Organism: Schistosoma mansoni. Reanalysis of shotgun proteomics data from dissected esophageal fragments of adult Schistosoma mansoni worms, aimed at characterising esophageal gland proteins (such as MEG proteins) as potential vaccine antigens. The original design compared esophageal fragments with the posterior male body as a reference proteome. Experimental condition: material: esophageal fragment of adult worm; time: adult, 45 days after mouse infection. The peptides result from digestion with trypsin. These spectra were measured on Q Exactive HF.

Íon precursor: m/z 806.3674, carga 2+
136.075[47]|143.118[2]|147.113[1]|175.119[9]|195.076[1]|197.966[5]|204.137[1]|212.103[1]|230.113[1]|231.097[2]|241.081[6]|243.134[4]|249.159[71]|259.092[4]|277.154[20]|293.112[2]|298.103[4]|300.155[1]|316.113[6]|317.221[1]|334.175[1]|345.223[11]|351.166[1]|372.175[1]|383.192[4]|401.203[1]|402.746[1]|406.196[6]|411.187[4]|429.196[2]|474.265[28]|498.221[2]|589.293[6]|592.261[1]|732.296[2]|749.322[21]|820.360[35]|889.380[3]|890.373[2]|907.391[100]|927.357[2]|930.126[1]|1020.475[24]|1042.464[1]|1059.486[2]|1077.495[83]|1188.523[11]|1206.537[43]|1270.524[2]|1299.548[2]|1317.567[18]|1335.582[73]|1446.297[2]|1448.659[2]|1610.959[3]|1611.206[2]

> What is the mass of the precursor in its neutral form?
Evaluating 2 × (m/z − 1.00728) gives 1610.720 Da.

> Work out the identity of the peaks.
136.075 -> immonium Y, 175.119 -> y1+, 231.097 -> internal EE-CO, 241.081 -> internal EE-H2O, 243.134 -> internal IE, 249.159 -> a2+, 259.092 -> internal EE, 277.154 -> b2+, 298.103 -> internal EEG-H2O, 300.155 -> internal EGL, 316.113 -> internal EEG, 345.223 -> y3+, 372.175 -> internal IEE, 406.196 -> b3+, 429.196 -> internal IEEG, 474.265 -> y4+, 589.293 -> y5+, 592.261 -> b5+, 732.296 -> y6-NH3+, 749.322 -> y6+, 820.360 -> y7+, 889.380 -> y8-H2O+, 907.391 -> y8+, 1020.475 -> y9+, 1059.486 -> y10-H2O+, 1077.495 -> y10+, 1188.523 -> y11-H2O+, 1206.537 -> y11+, 1317.567 -> y12-H2O+, 1335.582 -> y12+, 1448.659 -> y13+

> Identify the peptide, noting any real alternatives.
YIEEGLSAC[Carbamidomethyl]DEGLR - confident, 99%